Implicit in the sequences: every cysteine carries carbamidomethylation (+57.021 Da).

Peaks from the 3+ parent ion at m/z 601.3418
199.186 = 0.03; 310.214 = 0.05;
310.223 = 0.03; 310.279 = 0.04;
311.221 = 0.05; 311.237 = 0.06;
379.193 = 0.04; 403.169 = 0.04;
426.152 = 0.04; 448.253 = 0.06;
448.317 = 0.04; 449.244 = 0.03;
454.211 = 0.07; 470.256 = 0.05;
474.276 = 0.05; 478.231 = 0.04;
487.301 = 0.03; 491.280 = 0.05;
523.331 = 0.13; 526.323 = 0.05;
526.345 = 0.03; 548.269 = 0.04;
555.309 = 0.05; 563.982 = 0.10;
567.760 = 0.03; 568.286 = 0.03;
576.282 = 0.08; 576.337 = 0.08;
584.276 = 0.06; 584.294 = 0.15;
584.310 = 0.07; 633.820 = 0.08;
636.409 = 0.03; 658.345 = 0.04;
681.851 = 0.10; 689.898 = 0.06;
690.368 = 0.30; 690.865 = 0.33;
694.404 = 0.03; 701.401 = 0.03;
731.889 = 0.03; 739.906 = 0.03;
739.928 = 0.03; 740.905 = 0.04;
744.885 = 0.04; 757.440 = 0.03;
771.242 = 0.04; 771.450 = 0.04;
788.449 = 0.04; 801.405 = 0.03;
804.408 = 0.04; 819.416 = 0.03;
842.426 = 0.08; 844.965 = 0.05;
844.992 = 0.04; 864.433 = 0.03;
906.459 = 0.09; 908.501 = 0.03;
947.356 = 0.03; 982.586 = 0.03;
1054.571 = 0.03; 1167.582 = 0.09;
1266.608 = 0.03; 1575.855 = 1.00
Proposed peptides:
1. ILPVIVNFSQDKSWR: near certain
PTMs: none
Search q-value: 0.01
Order not fixed by the main ion series: N7-F8, Q10-D11, K12-R15
Fragment annotation: 576.337: y4, 819.416: y6, 906.459: y7, 1167.582: y9, 584.276: y9++, 1266.608: y10, 633.820: y10++, 690.368: y11++, 739.906: y12++, 1575.855: y13, 844.965: y14++, 801.405: y6-H2O, 681.851: y11-NH3++, 199.186: a2, 310.214: int LPV, 474.276: int IVNF, 523.331: int PVIVN, 690.865: y11++ isotope

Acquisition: Source species: Arabidopsis thaliana. The protease here was trypsin. Tandem mass spectra were obtained on timsTOF Pro by means of CID fragmentation.